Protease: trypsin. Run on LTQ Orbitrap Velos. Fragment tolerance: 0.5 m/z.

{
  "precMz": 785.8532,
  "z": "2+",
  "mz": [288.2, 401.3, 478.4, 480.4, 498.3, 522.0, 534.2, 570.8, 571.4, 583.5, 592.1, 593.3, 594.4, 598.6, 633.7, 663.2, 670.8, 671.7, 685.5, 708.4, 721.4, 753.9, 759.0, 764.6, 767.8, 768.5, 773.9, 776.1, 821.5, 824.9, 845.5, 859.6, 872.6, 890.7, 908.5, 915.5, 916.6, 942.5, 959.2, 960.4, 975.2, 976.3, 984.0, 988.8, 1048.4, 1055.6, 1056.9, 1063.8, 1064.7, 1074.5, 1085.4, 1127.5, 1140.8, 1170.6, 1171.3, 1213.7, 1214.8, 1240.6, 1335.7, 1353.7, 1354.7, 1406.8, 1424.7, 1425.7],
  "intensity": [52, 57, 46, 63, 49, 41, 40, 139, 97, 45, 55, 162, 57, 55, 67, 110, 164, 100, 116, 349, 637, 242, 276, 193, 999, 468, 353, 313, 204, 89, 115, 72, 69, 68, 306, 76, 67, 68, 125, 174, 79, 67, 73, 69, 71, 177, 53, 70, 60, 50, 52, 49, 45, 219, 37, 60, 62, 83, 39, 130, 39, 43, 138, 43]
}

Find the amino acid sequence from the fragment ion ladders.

Neutral precursor mass: 1569.692 Da, from m/z 785.8532 at charge 2+.

y series read C-terminus first; origin at water plus a proton (19.018):
y? 478.4: +459.4 = an open gap
y? 593.3: +114.9 = D
y? 708.4: +115.1 = D
y? 821.5: +113.1 = L/I
y? 908.5: +87.0 = S
y? 1055.6: +147.1 = a gap consistent with F, or M(+15.99)
y? 1170.6: +115.0 = D
From the end of the y ladder to the whole peptide (MH+): 400.1 = an open gap

b series, read from the N-terminus, beginning at a proton (1.007):
b? 288.2: +287.2 = perhaps M + R, or T + W (order unknown)
b? 401.3: +113.1 = L/I
b? 663.2: +261.9 = perhaps D + F, or D + M(+15.99), or M + M, or V + Y (order unknown)
b? 1240.6: +577.4 = an open gap
b? 1353.7: +113.1 = L/I
b? 1424.7: +71.0 = A
From: last b ion; to: whole peptide (MH+ - H2O); difference: 128.0 = K/Q

Across the two ladders, b 1240.6 to the complement of y 478.4: 147.3 = a gap consistent with F, or M(+15.99)

Sequence with mass gaps: (287.2 Da)LD(147.1 Da)SLDD(147.3 Da)LA(K/Q). L is written for L/I.

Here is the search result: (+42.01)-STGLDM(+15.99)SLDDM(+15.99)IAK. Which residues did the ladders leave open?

287.2: (+42.01)-STG, 287.112 by calculation
147.1: M(+15.99), 147.035 by calculation
147.3: M(+15.99), 147.035 by calculation
Peptide mass: 1569.690 Da (calculated).

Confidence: 0.99
Peak identities: 478.4 y4+, 593.3 y5+, 708.4 y6+, 821.5 y7+, 908.5 y8+, 1055.6 y9+, 1170.6 y10+, 670.8 y12++, 721.4 y13++, 288.2 b3+, 401.3 b4+, 663.2 b6+, 1240.6 b11+, 1353.7 b12+, 1424.7 b13+, 498.3 b5-H2O+, 845.5 b8-H2O+, 960.4 b9-H2O+, 1335.7 b12-H2O+, 1406.8 b13-H2O+, 594.4 y5+ iso1, 1354.7 b12+ iso1, 1425.7 b13+ iso1